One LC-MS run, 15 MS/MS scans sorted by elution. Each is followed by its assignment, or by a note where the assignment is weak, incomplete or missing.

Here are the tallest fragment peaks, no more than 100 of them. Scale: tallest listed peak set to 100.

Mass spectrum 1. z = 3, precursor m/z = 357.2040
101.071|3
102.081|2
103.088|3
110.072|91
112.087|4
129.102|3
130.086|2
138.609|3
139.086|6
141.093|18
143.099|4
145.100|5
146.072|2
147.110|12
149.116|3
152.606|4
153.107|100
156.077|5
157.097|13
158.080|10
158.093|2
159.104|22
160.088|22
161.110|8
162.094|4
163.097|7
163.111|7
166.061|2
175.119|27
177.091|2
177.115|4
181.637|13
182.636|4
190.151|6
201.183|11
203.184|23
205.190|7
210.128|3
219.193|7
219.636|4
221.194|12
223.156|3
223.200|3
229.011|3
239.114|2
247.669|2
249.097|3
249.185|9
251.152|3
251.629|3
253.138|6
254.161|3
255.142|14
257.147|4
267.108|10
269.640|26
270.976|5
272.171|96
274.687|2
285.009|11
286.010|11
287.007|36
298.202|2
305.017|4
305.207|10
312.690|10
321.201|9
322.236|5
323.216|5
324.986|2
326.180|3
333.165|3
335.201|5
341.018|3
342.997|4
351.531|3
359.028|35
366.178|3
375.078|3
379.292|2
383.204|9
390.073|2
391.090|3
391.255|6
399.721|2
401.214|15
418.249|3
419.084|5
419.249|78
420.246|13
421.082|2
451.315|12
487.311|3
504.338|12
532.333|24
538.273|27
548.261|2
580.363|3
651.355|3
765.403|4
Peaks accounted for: no assignments
ID: no reliable match

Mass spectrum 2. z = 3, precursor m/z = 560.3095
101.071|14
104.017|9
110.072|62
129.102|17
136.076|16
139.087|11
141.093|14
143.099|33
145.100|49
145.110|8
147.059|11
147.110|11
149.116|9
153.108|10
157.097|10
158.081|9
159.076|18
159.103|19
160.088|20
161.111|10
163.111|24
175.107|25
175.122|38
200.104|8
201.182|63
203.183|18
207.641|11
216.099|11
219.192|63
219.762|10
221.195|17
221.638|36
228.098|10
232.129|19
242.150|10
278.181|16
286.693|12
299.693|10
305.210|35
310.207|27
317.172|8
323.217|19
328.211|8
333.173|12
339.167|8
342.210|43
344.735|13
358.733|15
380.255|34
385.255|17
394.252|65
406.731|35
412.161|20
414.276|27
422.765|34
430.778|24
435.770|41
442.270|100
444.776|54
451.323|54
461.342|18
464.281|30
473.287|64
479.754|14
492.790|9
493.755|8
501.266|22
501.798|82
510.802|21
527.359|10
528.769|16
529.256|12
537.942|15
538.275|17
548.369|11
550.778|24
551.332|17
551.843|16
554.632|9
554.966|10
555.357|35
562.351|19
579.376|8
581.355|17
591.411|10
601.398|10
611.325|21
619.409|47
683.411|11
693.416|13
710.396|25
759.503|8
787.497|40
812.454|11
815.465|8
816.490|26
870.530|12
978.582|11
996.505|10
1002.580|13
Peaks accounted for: y(1) = 451.323 | y(2) = 579.376 | b(1) = 442.270 | b(1)++ = 221.638 | b(2) = 555.357 | b(2)++ = 278.181 | b(3) = 683.411 | b(3)++ = 342.210 | b(4) = 812.454 | b(4)++ = 406.731 | b(7)++ = 550.778 | y(2)-NH3 = 562.351 | b(6)-NH3 = 996.505 | a(1) = 414.276 | a(2) = 527.359 | parent-NH3+++ = 554.632 | imm. Q = 101.071 | imm. H = 110.072 | whole tag = 305.210 | parent-NH3+++ 13C = 554.966
ID: [iTRAQ8plex]-HLQESNSQK[iTRAQ8plex]
Confidence in the match: very weak, 30%

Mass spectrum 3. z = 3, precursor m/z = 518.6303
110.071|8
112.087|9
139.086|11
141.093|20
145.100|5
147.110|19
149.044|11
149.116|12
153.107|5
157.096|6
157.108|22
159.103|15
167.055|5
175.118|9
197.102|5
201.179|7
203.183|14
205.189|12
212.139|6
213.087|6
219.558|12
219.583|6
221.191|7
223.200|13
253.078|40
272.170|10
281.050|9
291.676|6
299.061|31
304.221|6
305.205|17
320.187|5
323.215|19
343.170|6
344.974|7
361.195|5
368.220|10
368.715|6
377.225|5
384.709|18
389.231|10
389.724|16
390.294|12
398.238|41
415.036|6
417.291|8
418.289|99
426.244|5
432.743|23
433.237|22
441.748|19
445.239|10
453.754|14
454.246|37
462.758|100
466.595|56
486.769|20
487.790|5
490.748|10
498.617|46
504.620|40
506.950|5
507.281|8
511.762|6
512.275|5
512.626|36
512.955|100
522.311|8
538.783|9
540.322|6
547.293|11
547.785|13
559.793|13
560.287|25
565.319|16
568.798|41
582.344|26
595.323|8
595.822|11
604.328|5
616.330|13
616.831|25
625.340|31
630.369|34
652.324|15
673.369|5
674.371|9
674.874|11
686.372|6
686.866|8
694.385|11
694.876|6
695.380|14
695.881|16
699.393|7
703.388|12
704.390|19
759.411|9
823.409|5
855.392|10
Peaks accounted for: y(1) = 175.118 | y(2) = 272.170 | y(5) = 582.344 | y(5)++ = 291.676 | y(7)++ = 398.238 | y(8)++ = 462.758 | y(10)++ = 568.798 | b(1) = 418.289 | b(3) = 630.369 | b(4) = 759.411 | b(6)++ = 486.769 | y(1)-H2O = 157.108 | y(5)-NH3 = 565.319 | y(7)-NH3++ = 389.724 | y(8)-H2O++ = 453.754 | y(8)-NH3++ = 454.246 | y(9)-NH3++ = 511.762 | y(10)-H2O++ = 559.793 | y(10)-NH3++ = 560.287 | a(1) = 390.294 | parent-H2O+++ = 512.626 | parent-NH3+++ = 512.955 | int EGR = 343.170 | imm. R-NH3 = 112.087
ID: [iTRAQ8plex]-LPDEGRPGRPR
Confidence in the match: weak, 40%

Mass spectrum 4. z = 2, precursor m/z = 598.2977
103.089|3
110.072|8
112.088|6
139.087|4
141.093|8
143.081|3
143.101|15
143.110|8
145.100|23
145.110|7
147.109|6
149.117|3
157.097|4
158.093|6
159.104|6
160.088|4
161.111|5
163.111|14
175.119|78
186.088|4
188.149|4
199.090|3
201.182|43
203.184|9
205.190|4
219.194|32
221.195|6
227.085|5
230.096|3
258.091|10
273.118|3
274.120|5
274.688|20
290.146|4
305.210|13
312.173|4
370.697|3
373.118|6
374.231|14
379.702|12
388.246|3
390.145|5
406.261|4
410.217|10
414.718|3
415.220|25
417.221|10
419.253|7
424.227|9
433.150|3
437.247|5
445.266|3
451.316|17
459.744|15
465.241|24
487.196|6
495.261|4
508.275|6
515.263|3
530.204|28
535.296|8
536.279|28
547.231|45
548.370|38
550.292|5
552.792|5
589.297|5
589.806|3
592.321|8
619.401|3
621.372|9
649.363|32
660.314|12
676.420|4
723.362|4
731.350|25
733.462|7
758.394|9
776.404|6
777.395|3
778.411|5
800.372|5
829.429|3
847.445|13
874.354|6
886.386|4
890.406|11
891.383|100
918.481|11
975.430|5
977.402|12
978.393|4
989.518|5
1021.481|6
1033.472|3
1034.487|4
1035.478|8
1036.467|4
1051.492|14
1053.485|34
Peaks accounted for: y(1) = 175.119 | y(2) = 290.146 | y(4) = 547.231 | y(4)++ = 274.120 | y(5) = 660.314 | y(6) = 731.350 | b(1) = 465.241 | b(2) = 536.279 | b(3) = 649.363 | b(6) = 1021.481 | y(1)-NH3 = 158.093 | y(2)-NH3 = 273.118 | y(3)-NH3 = 433.150 | y(4)-NH3 = 530.204 | a(1) = 437.247 | a(3) = 621.372 | parent-H2O++ = 589.297 | int PC[Carbamidomethyl]D = 373.118 | imm. R-NH3 = 112.088
ID: [iTRAQ8plex]-C[Carbamidomethyl]ALPC[Carbamidomethyl]DR
Confidence in the match: weak, 50%

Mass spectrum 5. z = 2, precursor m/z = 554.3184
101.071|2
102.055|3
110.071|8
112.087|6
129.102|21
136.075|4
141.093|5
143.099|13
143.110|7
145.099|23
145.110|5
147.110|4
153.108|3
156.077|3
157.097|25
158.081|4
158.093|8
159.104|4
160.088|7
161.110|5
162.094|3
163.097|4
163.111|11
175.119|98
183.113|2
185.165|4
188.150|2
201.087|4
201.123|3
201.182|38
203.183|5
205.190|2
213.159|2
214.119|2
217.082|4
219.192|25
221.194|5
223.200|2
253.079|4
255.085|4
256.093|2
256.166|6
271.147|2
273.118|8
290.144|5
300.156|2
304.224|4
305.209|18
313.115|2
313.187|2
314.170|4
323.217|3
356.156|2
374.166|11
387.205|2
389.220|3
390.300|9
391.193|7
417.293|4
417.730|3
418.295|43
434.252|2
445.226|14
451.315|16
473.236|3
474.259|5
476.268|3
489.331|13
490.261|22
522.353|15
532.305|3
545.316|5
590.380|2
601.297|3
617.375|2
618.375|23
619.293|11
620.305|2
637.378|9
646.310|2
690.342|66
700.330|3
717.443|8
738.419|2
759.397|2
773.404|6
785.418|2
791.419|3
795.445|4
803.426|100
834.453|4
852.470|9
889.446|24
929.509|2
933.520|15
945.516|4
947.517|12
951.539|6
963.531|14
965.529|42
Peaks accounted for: y(1) = 175.119 | y(2) = 290.144 | y(3) = 391.193 | y(4) = 490.261 | y(5) = 619.293 | y(6) = 690.342 | b(1) = 418.295 | b(2) = 489.331 | b(3) = 618.375 | b(4) = 717.443 | b(6) = 933.520 | y(1)-NH3 = 158.093 | y(2)-NH3 = 273.118 | y(3)-NH3 = 374.166 | y(4)-NH3 = 473.236 | y(5)-H2O = 601.297 | a(1) = 390.300 | a(3) = 590.380 | parent-H2O++ = 545.316 | int AEV = 300.156 | imm. E = 102.055 | imm. R-NH3 = 112.087
ID: [iTRAQ8plex]-IAEVTDR
Confidence in the match: strong, 85%

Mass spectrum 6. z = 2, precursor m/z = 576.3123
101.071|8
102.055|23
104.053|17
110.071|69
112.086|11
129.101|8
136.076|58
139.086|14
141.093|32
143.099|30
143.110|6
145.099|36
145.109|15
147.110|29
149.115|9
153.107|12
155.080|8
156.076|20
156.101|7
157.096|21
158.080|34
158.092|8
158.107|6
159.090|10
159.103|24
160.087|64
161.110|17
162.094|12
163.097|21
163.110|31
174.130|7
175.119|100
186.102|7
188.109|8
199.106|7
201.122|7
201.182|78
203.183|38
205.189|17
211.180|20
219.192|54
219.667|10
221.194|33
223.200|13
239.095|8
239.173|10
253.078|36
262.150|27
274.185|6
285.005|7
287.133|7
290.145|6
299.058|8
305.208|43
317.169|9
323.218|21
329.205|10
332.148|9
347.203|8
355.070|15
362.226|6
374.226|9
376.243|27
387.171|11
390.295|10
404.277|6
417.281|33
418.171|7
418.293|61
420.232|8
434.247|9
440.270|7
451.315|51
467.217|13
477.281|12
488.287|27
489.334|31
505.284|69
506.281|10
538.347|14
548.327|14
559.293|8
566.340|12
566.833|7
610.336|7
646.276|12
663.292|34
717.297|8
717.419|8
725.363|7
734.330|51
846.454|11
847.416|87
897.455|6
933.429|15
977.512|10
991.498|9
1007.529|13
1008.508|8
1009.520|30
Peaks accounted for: y(1) = 175.119 | y(5) = 663.292 | y(5)++ = 332.148 | y(6) = 734.330 | b(1) = 418.293 | b(2) = 489.334 | b(4) = 717.419 | b(6) = 977.512 | y(1)-NH3 = 158.092 | y(2)-NH3 = 287.133 | y(3)-NH3 = 418.171 | y(5)-NH3 = 646.276 | y(6)-NH3 = 717.297 | a(1) = 390.295 | imm. E = 102.055 | imm. M = 104.053 | imm. R-NH3 = 112.086
ID: [iTRAQ8plex]-IAPMMER
Confidence in the match: very weak, 25%

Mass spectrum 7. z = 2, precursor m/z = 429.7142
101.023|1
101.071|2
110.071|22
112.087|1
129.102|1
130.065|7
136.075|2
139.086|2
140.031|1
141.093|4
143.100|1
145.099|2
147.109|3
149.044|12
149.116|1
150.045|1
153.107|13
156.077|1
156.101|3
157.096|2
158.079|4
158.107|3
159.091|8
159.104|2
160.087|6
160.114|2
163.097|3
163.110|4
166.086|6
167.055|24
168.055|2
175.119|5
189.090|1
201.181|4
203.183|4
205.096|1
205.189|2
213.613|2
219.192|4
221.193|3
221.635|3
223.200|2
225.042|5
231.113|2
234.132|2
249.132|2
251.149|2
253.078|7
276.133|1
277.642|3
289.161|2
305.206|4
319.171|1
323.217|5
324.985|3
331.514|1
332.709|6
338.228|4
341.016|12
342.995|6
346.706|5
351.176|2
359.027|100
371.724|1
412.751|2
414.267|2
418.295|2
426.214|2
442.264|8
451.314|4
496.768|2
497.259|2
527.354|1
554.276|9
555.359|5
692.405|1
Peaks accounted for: no assignments
ID: none found

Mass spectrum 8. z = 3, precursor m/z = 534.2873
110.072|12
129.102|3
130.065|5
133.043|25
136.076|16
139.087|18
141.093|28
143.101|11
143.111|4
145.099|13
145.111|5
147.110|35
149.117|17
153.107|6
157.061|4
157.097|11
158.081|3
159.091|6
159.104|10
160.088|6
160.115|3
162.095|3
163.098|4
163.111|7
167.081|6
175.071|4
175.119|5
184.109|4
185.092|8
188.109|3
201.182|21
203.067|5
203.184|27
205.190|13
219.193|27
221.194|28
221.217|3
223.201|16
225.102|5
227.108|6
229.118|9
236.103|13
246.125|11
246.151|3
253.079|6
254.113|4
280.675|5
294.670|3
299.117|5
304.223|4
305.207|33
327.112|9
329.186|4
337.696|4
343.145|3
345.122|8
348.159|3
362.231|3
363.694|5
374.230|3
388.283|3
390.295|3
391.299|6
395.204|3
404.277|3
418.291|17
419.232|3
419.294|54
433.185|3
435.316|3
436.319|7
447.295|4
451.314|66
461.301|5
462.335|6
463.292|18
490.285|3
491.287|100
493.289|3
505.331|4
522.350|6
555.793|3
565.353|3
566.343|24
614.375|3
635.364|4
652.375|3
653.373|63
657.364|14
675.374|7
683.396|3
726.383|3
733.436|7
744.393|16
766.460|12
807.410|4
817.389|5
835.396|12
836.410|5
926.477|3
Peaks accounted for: y(1) = 451.314 | y(2) = 566.343 | y(3) = 653.373 | y(4) = 766.460 | y(5) = 926.477 | y(7)++ = 555.793 | b(1) = 491.287 | b(3) = 675.374 | b(4) = 835.396 | y(3)-H2O = 635.364 | b(3)-H2O = 657.364 | b(4)-H2O = 817.389 | a(1) = 463.292 | a(4) = 807.410 | int PSC[Carbamidomethyl]-H2O = 327.112 | int PSC[Carbamidomethyl] = 345.122 | imm. C(cam) = 133.043 | imm. W = 159.091
ID: [iTRAQ8plex]-WPSC[Carbamidomethyl]ISDK[iTRAQ8plex]
Confidence in the match: strong, 90%

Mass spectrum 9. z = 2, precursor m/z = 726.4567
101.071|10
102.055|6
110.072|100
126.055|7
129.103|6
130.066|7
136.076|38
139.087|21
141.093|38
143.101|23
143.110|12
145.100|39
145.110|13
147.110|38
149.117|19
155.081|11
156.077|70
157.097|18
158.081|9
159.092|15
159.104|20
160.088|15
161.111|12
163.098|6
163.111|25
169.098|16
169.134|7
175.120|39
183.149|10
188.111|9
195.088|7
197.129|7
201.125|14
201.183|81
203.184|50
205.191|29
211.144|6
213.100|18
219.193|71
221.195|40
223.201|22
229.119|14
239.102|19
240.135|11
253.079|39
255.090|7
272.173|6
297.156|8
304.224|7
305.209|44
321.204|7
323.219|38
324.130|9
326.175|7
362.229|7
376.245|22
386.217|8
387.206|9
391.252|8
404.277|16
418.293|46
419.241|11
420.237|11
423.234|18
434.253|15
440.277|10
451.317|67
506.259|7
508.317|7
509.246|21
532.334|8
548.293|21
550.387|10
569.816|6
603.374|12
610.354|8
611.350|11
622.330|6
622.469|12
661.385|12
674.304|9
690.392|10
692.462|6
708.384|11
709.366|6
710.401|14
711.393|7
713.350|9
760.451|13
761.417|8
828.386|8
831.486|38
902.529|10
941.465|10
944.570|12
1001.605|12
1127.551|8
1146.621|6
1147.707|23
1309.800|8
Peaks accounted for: y(1) = 451.317 | y(2) = 550.387 | y(4) = 692.462 | b(1) = 376.245 | b(3) = 548.293 | b(4) = 661.385 | b(5) = 760.451 | b(6) = 831.486 | b(7) = 902.529 | b(8) = 1001.605
ID: [iTRAQ8plex]-AGDLVAAVK[iTRAQ8plex]
Confidence in the match: moderate, 80%

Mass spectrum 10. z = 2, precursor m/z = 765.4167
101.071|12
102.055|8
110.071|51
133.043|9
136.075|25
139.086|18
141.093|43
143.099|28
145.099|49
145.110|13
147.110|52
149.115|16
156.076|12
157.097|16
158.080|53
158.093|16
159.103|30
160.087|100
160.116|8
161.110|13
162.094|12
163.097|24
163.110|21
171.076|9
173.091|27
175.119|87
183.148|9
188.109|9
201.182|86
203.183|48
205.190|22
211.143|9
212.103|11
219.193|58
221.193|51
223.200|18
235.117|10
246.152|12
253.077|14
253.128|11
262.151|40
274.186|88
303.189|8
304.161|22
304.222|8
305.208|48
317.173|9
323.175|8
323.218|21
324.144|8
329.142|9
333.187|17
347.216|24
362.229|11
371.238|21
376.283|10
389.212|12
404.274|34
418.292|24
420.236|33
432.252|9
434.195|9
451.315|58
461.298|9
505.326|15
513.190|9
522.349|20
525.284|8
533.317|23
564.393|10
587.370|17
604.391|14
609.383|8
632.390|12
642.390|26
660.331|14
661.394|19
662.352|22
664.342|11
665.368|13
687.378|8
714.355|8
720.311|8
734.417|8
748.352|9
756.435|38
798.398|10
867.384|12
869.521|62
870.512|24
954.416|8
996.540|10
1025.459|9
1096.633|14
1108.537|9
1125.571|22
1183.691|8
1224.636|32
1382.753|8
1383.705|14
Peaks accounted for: no assignments
ID: no reliable match

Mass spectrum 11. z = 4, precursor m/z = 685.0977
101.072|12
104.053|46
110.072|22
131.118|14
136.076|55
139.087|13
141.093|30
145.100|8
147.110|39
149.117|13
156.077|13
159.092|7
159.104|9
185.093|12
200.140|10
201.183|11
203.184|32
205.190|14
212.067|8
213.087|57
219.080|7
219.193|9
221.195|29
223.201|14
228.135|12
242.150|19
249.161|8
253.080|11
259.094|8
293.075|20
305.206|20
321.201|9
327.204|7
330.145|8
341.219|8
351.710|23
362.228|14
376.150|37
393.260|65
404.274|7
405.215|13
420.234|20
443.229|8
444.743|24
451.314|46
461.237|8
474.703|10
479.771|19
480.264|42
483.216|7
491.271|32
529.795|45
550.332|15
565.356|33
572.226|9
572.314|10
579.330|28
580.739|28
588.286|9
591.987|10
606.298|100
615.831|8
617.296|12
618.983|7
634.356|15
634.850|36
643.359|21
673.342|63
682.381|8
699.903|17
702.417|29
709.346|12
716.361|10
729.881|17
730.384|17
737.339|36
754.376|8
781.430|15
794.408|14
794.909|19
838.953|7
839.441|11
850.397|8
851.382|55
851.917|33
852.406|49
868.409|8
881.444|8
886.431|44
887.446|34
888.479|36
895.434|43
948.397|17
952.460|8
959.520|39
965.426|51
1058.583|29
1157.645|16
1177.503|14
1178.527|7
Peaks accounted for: no assignments
ID: none found

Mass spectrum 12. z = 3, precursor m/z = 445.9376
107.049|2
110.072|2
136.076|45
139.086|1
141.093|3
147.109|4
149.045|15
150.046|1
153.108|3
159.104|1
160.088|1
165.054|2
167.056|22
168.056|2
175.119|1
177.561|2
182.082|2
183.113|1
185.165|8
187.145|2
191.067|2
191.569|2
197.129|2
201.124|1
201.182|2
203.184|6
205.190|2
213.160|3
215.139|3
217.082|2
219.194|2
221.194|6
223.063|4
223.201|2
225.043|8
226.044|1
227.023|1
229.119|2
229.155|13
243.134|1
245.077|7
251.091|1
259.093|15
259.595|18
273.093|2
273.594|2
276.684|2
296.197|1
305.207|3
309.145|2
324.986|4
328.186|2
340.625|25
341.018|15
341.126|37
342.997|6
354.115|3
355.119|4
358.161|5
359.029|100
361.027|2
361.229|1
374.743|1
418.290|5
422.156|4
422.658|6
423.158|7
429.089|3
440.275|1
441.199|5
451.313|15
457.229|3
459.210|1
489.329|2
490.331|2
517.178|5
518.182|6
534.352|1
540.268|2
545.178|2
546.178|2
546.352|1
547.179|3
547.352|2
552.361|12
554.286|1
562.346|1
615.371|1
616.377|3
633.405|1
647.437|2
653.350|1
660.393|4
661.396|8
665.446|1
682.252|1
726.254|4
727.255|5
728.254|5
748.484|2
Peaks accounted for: no assignments
ID: unknown

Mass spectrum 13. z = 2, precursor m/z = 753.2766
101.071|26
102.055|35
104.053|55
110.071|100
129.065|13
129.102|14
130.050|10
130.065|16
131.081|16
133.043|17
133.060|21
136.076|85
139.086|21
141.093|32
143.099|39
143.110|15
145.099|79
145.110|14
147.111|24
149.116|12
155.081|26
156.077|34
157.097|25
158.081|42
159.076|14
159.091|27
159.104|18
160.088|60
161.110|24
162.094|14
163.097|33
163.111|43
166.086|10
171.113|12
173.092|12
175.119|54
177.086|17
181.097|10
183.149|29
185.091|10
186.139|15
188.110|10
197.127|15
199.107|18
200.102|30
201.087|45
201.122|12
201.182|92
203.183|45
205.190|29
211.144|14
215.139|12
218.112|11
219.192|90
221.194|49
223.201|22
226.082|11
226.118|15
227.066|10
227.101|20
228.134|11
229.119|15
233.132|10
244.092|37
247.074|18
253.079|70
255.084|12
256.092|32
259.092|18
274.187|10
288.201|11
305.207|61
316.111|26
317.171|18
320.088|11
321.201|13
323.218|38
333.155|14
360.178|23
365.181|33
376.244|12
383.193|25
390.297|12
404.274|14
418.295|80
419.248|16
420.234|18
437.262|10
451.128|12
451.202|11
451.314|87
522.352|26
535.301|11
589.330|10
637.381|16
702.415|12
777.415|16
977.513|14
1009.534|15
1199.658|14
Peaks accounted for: no assignments
ID: none found

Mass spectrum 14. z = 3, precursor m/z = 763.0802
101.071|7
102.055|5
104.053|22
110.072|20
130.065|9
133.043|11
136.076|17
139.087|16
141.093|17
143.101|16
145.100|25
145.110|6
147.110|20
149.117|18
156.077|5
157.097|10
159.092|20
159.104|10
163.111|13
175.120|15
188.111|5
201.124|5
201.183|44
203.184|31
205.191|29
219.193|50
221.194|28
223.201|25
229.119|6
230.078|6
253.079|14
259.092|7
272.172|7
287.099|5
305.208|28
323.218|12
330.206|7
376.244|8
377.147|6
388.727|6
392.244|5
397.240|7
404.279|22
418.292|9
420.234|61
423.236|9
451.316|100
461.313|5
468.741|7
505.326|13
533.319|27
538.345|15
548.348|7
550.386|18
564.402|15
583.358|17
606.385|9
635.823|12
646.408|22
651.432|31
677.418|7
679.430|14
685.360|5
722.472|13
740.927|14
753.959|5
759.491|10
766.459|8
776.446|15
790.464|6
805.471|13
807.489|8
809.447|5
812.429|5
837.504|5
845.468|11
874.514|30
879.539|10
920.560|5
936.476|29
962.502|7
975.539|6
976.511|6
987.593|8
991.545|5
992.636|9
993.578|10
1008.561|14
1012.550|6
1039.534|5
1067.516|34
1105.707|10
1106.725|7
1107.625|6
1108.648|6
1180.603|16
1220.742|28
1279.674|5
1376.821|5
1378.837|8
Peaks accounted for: y(1) = 451.316 | y(2) = 550.386 | y(3) = 651.432 | y(4) = 722.472 | y(5) = 837.504 | y(7) = 1008.561 | y(8) = 1107.625 | b(1) = 404.279 | b(5) = 776.446 | b(6) = 936.476 | b(7) = 1067.516 | b(8) = 1180.603 | b(9) = 1279.674 | y(7)-NH3 = 991.545 | int GND = 287.099 | imm. E = 102.055 | imm. M = 104.053 | imm. C(cam) = 133.043
ID: [iTRAQ8plex]-VSGVEC[Carbamidomethyl]MIVGNDATVK[iTRAQ8plex]
Confidence in the match: very strong, 99%

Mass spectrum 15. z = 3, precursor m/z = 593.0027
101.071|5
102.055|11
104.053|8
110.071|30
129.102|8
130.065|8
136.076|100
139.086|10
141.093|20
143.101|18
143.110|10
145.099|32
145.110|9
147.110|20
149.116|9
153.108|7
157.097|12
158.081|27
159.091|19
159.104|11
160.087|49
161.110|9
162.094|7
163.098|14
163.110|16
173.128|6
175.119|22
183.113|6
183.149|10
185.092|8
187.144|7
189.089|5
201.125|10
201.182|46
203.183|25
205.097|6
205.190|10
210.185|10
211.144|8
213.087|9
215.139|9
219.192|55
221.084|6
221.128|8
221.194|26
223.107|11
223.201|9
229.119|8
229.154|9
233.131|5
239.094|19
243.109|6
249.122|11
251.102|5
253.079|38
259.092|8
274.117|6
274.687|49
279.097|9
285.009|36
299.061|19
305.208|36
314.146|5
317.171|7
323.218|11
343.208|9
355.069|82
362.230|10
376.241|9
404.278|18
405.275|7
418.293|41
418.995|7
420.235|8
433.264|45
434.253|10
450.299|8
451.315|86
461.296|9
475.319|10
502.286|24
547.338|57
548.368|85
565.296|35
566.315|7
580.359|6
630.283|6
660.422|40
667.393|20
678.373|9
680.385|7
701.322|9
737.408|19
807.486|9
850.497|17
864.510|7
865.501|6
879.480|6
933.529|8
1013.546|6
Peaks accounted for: y(1) = 451.315 | y(2) = 548.368 | y(2)++ = 274.687 | b(1) = 418.293 | b(2) = 547.338 | b(3) = 660.422 | b(4) = 807.486 | b(5) = 864.510 | b(6)-H2O = 933.529 | imm. E = 102.055 | imm. Y = 136.076
ID: [iTRAQ8plex]-IELFGSYDPK[iTRAQ8plex]
Confidence in the match: strong, 90%

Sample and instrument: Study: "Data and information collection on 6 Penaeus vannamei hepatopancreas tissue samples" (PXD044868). The sample was taken from Penaeus vannamei. Enzyme used for proteolysis: trypsin. MS/MS acquired on Q Exactive HF.